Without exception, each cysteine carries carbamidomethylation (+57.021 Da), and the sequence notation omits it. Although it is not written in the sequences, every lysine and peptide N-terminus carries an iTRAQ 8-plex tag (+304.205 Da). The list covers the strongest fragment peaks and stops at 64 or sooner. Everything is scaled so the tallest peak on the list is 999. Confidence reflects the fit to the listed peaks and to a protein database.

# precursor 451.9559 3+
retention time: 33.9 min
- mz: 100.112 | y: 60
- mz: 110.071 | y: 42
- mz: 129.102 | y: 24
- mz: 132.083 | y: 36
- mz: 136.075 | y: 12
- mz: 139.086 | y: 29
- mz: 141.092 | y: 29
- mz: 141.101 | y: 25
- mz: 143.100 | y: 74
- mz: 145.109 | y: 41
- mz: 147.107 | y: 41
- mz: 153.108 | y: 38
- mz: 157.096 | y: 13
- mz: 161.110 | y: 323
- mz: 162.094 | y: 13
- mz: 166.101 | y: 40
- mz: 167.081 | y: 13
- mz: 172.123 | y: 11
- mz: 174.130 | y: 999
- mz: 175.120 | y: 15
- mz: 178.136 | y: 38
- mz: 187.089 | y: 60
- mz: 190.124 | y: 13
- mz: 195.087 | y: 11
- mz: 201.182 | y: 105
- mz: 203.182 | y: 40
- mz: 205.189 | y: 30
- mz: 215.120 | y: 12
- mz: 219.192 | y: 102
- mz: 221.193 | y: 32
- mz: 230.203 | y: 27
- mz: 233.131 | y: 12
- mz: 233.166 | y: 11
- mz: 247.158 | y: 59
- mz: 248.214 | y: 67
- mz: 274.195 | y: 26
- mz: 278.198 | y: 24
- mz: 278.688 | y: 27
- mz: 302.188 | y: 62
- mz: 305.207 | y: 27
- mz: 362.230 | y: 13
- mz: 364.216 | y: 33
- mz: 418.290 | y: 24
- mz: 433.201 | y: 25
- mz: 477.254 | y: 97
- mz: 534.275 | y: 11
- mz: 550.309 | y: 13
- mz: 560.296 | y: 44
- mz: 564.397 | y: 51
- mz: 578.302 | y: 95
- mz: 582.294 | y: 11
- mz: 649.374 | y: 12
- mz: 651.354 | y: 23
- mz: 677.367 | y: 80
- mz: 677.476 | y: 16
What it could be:
1. GDTVILK | probable, 85%
2. GDTVLIK | unlikely, 5%
I/L variants: identical fragment masses.
Elemental formula: C47[13C]14H108N14[15N]2O17; Precursor mass error: -2.2 ppm; Share of listed intensity explained: 14%; Bonds covered: 5 of 6; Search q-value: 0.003; Observed mass: 1352.846 Da
Marked peaks (first sequence):
* 305.207 = tag ion
* 362.230 = b1
* 477.254 = b2
* 550.309 = a3
* 560.296 = b3-H2O
* 564.397 = y2
* 578.302 = b3
* 649.374 = a4
* 677.367 = b4
* 677.476 = y3

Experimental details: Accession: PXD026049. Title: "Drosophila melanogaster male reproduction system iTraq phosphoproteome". The sample was obtained from Drosophila melanogaster. Male reproductive systems (testis, accessory gland, ejaculatory duct and bulb) dissected; proteins extracted, digested, iTRAQ-labelled, phosphopeptides enriched with TiO2; LC-MS/MS on Q Exactive HF. Recorded for this sample: material: male reproductive system (testis, accessory gland, ejaculatory duct, ejaculatory bulb); extract: TiO2 phosphopeptide enrichment; mixed conditions: Wolbachia wMel-infected and uninfected males, 3 replicates each. The protein sample was treated with trypsin for digestion. These are HCD spectra acquired on Q Exactive HF.